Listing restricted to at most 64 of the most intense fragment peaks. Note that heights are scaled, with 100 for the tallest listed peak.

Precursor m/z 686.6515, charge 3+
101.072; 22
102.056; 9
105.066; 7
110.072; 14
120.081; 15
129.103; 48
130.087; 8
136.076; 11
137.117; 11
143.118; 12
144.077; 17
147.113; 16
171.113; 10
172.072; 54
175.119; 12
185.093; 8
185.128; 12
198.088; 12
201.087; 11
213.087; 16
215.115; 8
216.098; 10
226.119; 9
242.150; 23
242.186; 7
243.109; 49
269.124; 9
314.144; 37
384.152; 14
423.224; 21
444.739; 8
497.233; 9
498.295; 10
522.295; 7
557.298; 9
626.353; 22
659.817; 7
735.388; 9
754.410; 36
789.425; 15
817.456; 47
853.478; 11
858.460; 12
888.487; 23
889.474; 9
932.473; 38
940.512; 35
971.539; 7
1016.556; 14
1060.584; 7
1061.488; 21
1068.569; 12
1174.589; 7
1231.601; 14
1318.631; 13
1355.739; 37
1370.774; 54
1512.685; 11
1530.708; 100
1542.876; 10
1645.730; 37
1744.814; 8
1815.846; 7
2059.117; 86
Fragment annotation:
ion	m/z
imm. E	102.056
imm. H	110.072
imm. F	120.081
y1-H2O	129.103
y1-NH3	130.087
a2	144.077
y1	147.113
b2	172.072
a3	215.115
int AAV	242.150
b3	243.109
b4	314.144
y3	423.224
y4	522.295
y12²⁺	659.817
y9	1061.488
y10	1174.589
y11	1231.601
y12	1318.631
y14-H2O	1512.685
y14	1530.708
y15	1645.730
y16	1744.814
y17	1815.846
Call: (cam)-GGAAVDPDSGLEDSAHVFEK - more likely than not
Precursor neutral mass: 2056.933 Da

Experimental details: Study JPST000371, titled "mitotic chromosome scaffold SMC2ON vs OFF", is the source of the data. The sample was taken from Gallus gallus. The sample: material: mitotic chromosome scaffold; silac mix: SMC2 on versus SMC2 off. The digest was prepared with trypsin. Acquisition was done on LTQ Orbitrap Velos.